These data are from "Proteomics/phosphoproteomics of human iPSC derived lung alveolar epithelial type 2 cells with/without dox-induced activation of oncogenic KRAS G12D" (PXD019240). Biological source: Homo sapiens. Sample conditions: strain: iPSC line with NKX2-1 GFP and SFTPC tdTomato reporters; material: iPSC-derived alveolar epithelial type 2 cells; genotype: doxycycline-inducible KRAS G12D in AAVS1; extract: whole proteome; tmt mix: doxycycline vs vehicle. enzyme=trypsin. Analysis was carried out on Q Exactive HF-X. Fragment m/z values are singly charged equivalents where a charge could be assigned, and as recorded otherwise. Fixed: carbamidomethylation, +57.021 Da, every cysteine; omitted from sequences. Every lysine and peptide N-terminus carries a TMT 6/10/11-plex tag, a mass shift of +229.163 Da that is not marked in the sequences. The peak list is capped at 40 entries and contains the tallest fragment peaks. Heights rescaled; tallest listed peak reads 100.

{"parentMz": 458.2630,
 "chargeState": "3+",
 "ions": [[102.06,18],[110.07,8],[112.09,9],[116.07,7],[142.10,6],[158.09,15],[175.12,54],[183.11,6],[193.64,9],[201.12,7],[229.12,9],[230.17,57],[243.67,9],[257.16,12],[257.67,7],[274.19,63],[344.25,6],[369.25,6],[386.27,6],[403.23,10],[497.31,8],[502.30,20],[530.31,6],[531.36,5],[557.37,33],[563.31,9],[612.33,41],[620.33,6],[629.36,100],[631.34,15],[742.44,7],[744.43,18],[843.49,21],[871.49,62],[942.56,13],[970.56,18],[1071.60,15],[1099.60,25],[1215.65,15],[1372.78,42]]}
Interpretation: RQDLEVEVR
P(correct): 0.99
Also possible: none found
Chemical formula: C55[13C]4H102N17[15N]O19
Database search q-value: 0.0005
Protein's organism: Homo sapiens
Interpreted peaks: 629.36 = b3; 274.19 = y2; 871.49 = b5; 230.17 = intact tag; 175.12 = y1; 1372.78 = precursor; 612.33 = b3-NH3; 1099.60 = b7; 843.49 = a5; 502.30 = y4; 970.56 = b6; 102.06 = immonium E; 744.43 = y6; 158.09 = y1-NH3; 631.34 = y5; 1071.60 = a7; 942.56 = a6; 257.16 = y2-NH3; 403.23 = y3; 229.12 = DL internal; 193.64 = b1++; 112.09 = immonium R-NH3; 497.31 = b2-NH3; 742.44 = b4; 257.67 = b2++; 201.12 = DL-CO internal; 386.27 = b1